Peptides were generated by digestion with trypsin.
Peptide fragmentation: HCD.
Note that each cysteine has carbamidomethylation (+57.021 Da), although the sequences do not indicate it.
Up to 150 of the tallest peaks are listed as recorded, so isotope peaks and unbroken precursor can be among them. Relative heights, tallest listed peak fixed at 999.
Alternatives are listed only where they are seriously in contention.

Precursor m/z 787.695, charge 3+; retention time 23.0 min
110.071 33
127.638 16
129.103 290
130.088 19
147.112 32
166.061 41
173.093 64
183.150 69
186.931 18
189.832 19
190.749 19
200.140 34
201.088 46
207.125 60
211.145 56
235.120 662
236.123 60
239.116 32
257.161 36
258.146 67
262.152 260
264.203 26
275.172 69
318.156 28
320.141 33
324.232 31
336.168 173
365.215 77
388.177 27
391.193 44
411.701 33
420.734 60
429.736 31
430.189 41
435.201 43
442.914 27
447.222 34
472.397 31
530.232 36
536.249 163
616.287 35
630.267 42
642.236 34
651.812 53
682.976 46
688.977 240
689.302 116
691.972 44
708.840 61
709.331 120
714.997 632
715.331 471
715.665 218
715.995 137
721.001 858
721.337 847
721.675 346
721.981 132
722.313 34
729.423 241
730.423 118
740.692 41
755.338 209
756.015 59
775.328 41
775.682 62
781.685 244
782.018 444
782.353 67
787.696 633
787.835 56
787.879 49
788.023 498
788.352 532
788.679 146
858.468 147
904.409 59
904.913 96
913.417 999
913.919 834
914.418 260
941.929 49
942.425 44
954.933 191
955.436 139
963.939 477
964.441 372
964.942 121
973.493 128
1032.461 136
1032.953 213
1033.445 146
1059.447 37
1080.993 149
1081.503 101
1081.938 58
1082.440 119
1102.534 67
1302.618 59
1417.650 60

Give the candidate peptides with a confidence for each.
AEPHTPSSHDAEEDEPLKESR (confidence 99%)

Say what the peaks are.
913.417 -> y16++; 721.001 -> y19+++; 721.337 -> y19+++ 13C; 913.919 -> y16++ 13C; 235.120 -> int(PH); 787.696 -> parent+++; 963.939 -> y17++; 782.018 -> parent-NH3+++; 964.441 -> y17++ 13C; 721.675 -> y19+++ 13C2; 262.152 -> y2; 914.418 -> y16++ 13C2; 781.685 -> parent-H2O+++; 729.423 -> y6; 954.933 -> y17-H2O++; 336.168 -> int(PHT); 536.249 -> b5; 1080.993 -> y19++; 858.468 -> y7; 955.436 -> y17-H2O++ 13C; 1032.461 -> y18++; 973.493 -> y8; 964.942 -> y17++ 13C2; 709.331 -> y12++; 730.423 -> y6 13C; 1081.503 -> y19++ 13C; 904.913 -> y16-NH3++; 365.215 -> y6++; 183.150 -> int(PL-CO); 782.353 -> parent-NH3+++ 13C; 1102.534 -> y9; 258.146 -> int(KE); 173.093 -> a2; 236.123 -> int(PH) 13C; 420.734 -> y7-H2O++; 1417.650 -> y12; 207.125 -> int(PH-CO); 1302.618 -> y11; 904.409 -> y16-H2O++; 211.145 -> int(PL); 651.812 -> y11++; 201.088 -> b2; 391.193 -> y3; 435.201 -> b4; 630.267 -> b12++; 1059.447 -> b10; 530.232 -> b10++; 616.287 -> y10++; 110.071 -> imm H; 239.116 -> int(HT); 429.736 -> y7++; 318.156 -> int(PHT-H2O)